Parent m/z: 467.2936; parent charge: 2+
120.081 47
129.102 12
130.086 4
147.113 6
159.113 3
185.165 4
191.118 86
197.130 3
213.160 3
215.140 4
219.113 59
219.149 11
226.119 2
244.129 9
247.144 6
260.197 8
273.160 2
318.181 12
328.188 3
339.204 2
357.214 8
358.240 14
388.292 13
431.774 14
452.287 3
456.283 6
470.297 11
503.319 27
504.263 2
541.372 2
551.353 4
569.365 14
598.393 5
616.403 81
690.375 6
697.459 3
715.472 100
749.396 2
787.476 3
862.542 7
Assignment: AFVLDKLK
Confidence: very high, 99%
Mass error: +3.4 ppm
From protein: Glyceraldehyde-3-phosphate dehydrogenase, type I (Celly_0009, F0REQ2)
Location: 112-119
Neutral mass: 932.573 Da
Marked peaks:
120.081 47 imm F
129.102 12 y1-H2O
130.086 4 y1-NH3
147.113 6 y1
159.113 3 ?
185.165 4 int(VL-CO)
191.118 86 a2
197.130 3 ?
213.160 3 int(VL)
215.140 4 ?
219.113 59 b2
219.149 11 int(FV-CO)
226.119 2 ?
244.129 9 int(DK)
247.144 6 int(FV)
260.197 8 y2
273.160 2 ?
318.181 12 b3
328.188 3 int(VLD)
339.204 2 ?
357.214 8 int(LDK)
358.240 14 y6²⁺
388.292 13 y3
431.774 14 y7²⁺
452.287 3 ?
456.283 6 int(VLDK)
470.297 11 int(LDKL)
503.319 27 y4
504.263 2 ?
541.372 2 ?
551.353 4 ?
569.365 14 ?
598.393 5 y5-H2O
616.403 81 y5
690.375 6 ?
697.459 3 y6-H2O
715.472 100 y6
749.396 2 ?
787.476 3 b7
862.542 7 y7

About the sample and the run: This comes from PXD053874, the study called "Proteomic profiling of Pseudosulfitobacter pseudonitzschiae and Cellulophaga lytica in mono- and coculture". Species listed for the study: Cellulophaga lytica and Pseudosulfitobacter pseudonitzschiae. Conditions of this sample: material: cells from agar colonies; medium: RMAR agar (1.2% agar). Digestion enzyme: trypsin. The spectra come from Orbitrap Exploris 480, and fragmentation was by HCD.